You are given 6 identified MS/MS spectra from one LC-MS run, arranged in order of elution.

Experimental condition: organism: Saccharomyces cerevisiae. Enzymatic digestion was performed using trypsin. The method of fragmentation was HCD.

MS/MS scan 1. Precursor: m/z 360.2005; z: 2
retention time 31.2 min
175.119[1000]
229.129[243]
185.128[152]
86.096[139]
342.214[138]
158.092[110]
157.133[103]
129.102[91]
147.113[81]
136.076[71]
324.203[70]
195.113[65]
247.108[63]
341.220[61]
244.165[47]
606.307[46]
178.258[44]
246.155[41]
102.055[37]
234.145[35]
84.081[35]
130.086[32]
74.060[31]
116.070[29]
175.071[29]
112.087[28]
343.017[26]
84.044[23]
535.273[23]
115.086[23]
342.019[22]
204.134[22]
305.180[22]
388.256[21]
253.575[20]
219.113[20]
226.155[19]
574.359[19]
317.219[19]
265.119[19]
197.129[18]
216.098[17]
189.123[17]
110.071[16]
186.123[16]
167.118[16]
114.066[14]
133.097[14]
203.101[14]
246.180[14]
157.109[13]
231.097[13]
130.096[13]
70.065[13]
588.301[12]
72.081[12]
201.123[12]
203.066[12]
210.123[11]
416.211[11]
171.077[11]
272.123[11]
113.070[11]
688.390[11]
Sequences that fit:
  IATEASK, 95%
Annotated peaks: b2 (185.128); Imm-L/I (86.096); a2 (157.133); y1-H2O (129.102); y1 (147.113); y6 (606.307); Imm-E (102.055); y2 (234.145); Imm-K-NH3 (84.081); y1-NH3 (130.086); Imm-T (74.060); Imm-E-H2O (84.044); y5 (535.273); y3 (305.180); b2-H2O (167.118); y6-H2O (588.301); y4-H2O (416.211)

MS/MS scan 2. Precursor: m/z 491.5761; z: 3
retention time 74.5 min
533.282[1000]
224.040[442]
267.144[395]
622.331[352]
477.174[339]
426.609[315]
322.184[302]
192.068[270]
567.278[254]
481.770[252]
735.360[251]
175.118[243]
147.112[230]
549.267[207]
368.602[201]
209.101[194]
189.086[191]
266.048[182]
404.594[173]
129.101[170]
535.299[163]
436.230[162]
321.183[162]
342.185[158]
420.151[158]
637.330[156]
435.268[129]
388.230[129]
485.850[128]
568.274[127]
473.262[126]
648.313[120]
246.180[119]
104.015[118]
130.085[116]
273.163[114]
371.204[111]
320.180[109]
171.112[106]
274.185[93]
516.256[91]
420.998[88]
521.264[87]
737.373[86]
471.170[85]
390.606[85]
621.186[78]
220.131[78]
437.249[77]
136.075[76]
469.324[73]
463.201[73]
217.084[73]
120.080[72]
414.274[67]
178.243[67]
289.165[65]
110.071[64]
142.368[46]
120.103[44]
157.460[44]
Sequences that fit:
  AHLLSDSTDPFNR, 99%
Annotated peaks: y4 (533.282); y4 2+ (267.144); b3 (322.184); y1 (175.118); b2 (209.101); y3 (436.230); b6 (637.330); b4 (435.268); y5 (648.313); y4-NH3 (516.256); Imm-F (120.080); y2 (289.165); Imm-H (110.071)

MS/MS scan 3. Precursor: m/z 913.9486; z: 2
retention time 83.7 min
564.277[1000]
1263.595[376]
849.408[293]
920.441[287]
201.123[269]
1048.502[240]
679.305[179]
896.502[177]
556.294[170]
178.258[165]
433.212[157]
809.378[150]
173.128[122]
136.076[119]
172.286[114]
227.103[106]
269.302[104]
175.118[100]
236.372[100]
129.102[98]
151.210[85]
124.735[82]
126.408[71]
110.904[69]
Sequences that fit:
  TVYSLSQQAGLDPYER, 99%
Annotated peaks: y4 (564.277); y11 (1263.595); y7 (849.408); y8 (920.441); b2 (201.123); y9 (1048.502); y5 (679.305); b4-H2O (433.212); a2 (173.128); Imm-Y (136.076); y1 (175.118)

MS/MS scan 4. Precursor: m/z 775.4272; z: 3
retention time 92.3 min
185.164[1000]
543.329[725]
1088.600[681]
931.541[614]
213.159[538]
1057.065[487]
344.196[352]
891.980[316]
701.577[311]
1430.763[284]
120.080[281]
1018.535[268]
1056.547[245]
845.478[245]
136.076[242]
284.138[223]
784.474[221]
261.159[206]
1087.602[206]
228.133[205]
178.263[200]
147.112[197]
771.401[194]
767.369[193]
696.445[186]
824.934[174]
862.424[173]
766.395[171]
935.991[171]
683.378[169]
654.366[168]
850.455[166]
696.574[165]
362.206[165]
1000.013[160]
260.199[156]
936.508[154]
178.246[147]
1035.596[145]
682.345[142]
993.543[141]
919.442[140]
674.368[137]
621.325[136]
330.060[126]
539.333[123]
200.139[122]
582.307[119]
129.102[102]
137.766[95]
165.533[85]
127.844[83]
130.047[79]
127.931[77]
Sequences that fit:
  VILESHSKPTDSVFLQPWIK, 99%
Annotated peaks: a2 (185.164); y4 (543.329); y7 (931.541); b2 (213.159); y15 2+ (891.980); y12 (1430.763); Imm-F (120.080); y18 2+ (1056.547); internal PW (284.138); y6 (784.474); internal FL (261.159); y1 (147.112); b7 (766.395); y5-NH3 (654.366); y17 2+ (1000.013); y2 (260.199); y1-H2O (129.102)

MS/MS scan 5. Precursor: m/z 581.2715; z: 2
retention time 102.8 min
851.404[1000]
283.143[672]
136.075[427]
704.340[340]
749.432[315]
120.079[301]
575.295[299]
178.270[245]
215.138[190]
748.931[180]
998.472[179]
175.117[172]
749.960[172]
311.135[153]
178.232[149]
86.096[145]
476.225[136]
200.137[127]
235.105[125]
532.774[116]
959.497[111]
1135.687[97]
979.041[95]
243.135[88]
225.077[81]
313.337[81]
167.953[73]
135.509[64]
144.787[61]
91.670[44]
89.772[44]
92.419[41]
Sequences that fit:
  YFFEVWDR, 99%
Annotated peaks: y6 (851.404); a2 (283.143); Imm-Y (136.075); y5 (704.340); Imm-F (120.079); y4 (575.295); y7 (998.472); y1 (175.117); b2 (311.135); y3 (476.225)

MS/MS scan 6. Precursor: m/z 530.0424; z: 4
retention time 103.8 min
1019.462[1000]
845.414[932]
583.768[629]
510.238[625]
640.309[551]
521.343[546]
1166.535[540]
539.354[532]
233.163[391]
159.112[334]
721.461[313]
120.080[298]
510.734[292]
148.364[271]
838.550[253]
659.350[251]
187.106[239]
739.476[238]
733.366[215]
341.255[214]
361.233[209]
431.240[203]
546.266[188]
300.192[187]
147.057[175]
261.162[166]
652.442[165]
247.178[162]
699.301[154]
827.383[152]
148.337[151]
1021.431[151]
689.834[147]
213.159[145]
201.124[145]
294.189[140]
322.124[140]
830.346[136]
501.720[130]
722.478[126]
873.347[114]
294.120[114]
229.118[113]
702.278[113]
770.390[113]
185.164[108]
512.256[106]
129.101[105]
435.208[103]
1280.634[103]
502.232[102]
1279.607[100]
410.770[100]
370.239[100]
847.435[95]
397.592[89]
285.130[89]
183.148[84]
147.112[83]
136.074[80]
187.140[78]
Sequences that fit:
  KVLPTLSVLFC[+71.0371]GEIDHFK, 90%
Annotated peaks: y8 (1019.462); y7 (845.414); y9 2+ (583.768); y8 2+ (510.238); y10 2+ (640.309); b5-H2O (521.343); y9 (1166.535); b5 (539.354); internal LF-CO (233.163); internal SV-CO (159.112); b7-H2O (721.461); Imm-F (120.080); b8 (838.550); y5 (659.350); internal SV (187.106); b7 (739.476); y12 2+ (733.366); b3 (341.255); b7-H2O 2+ (361.233); y3 (431.240); y4 (546.266); internal LSV (300.192); internal LF (261.162); b6 (652.442); internal VL (213.159); internal LS (201.124); internal FC[+71.0371] (322.124); y8-NH3 2+ (501.720); internal ID (229.118); y6-H2O (770.390); internal VL-CO (185.164); y1-H2O (129.101); internal LFC[+71.0371] (435.208); y10 (1279.607); b8-H2O 2+ (410.770); b7 2+ (370.239); y1 (147.112)